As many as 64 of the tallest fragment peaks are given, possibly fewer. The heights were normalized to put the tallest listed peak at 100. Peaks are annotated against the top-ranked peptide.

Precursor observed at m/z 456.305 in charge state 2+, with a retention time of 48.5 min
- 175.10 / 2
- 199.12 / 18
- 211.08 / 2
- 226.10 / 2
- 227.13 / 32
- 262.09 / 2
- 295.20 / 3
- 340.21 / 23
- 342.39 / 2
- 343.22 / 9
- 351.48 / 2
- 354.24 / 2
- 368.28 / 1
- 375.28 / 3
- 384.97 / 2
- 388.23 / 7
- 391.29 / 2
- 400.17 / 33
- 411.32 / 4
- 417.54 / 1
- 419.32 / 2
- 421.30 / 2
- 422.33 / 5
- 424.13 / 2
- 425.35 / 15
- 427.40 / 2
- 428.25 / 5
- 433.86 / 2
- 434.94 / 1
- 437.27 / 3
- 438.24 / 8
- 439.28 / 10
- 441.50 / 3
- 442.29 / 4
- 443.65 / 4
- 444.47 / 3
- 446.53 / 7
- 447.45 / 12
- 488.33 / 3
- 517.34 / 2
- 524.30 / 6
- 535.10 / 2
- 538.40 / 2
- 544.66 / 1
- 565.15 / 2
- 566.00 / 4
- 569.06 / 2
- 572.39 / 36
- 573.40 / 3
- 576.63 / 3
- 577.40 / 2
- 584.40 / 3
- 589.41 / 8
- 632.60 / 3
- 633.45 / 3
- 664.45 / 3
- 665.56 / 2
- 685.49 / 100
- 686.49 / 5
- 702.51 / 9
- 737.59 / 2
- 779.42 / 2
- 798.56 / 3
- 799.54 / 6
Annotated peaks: y1 = 175.10 | y3 = 388.23 | y5 = 572.39 | y6 = 685.49 | y6^2 = 343.22 | y7 = 798.56 | y7^2 = 400.17 | b2 = 227.13 | b3 = 340.21 | b5 = 524.30 | y4-NH3 = 442.29 | a2 = 199.12 | a4 = 425.35 | p-H2O^2 = 447.45 | y5 isotope = 573.40 | y6 isotope = 686.49
Best hit: ILLIANVR
Certainty: secure
Alternative assignments: nothing close
Elemental formula: C42H78N12O10
Matched intensity: 67%
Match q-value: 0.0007
Order not fixed by the main ion series: I4-A5, N6-V7

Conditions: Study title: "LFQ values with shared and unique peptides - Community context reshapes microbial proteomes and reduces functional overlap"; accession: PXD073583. The sample: medium: YCFA medium. Digestion enzyme: trypsin. The method of fragmentation was CID. Fragment tolerance: 0.5 m/z.